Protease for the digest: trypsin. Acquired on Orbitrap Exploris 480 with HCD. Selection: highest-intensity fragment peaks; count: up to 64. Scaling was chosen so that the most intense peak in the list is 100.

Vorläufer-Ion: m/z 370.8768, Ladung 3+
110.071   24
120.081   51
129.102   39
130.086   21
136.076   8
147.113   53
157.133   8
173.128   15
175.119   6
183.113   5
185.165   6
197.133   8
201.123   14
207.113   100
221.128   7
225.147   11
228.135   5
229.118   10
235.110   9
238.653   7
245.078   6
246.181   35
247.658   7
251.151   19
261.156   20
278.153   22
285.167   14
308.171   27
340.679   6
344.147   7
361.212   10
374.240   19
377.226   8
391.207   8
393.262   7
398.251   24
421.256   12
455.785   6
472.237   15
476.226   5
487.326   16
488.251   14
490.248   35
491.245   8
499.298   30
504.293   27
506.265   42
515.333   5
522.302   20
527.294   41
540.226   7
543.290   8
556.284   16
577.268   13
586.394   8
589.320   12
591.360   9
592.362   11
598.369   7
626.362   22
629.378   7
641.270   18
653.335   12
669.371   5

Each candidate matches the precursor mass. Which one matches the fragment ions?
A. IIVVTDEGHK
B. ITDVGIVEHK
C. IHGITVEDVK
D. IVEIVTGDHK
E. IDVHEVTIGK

The answer is C, IHGITVEDVK.

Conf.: 0.99
Peak labels:
  147.113 y1
  129.102 y1-18
  246.181 y2
  490.248 y4
  504.293 b5-18
  308.171 b3
  110.071 Imm-H
  130.086 y1-17
  522.302 b5
  251.151 b2
  472.237 y4-18
  589.320 y5
  421.256 b4
  361.212 y3
  393.262 a4
  344.147 internal VED